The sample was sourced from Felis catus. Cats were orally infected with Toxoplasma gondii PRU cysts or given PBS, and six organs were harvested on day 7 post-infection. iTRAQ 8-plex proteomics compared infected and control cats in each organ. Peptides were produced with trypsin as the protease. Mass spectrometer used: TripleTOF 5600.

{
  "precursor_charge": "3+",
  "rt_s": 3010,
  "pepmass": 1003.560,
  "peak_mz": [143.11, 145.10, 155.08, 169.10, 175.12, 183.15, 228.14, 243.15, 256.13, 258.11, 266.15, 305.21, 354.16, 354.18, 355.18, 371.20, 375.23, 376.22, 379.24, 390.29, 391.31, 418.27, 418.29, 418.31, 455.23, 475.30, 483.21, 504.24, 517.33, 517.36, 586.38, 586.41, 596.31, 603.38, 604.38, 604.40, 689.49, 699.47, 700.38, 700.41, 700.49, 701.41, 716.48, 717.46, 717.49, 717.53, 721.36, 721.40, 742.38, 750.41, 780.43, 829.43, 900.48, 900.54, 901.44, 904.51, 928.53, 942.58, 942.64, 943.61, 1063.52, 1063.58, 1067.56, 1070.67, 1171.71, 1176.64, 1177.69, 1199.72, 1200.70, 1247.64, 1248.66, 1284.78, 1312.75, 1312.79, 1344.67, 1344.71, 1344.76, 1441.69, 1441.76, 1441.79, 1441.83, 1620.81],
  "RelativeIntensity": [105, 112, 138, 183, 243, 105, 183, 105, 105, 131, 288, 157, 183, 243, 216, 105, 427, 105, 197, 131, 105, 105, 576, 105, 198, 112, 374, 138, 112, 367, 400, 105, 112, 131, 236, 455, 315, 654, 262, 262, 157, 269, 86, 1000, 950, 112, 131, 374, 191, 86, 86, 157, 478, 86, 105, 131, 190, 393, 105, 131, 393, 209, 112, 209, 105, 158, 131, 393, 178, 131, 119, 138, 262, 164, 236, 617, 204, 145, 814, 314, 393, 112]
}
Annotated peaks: 155.08 is internal PG, 169.10 is internal PA, 175.12 is y1, 258.11 is internal QE, 266.15 is internal PPA, 354.18 is internal PGAQ, 375.23 is y3, 390.29 is a1, 418.29 is b1, 517.36 is b2, 586.38 is b3-H2O, 596.31 is internal PGAQEL, 604.40 is b3, 699.47 is b4-H2O, 700.41 is y6, 717.49 is b4, 721.40 is y13++, 829.43 is y7, 900.48 is y8, 942.58 is b7, 1063.52 is y9, 1070.67 is b8, 1176.64 is y10, 1199.72 is b9, 1284.78 is a10, 1312.79 is b10, 1344.71 is y12, 1441.76 is y13
Plausible peptides:
  [iTRAQ8plex]-LVSLPGAQELPGTPPALYAEPLDSLR, probability 0.99
PTMs: an iTRAQ 8-plex tag on the N-terminus; Calculated monoisotopic mass: 3007.6537 Da; Matched intensity: 51%; Bond coverage: 17 of 25; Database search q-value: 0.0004; Source protein: IRS-type PTB domain-containing protein (DOK1, A0ABI7YP88); Organism: Felis catus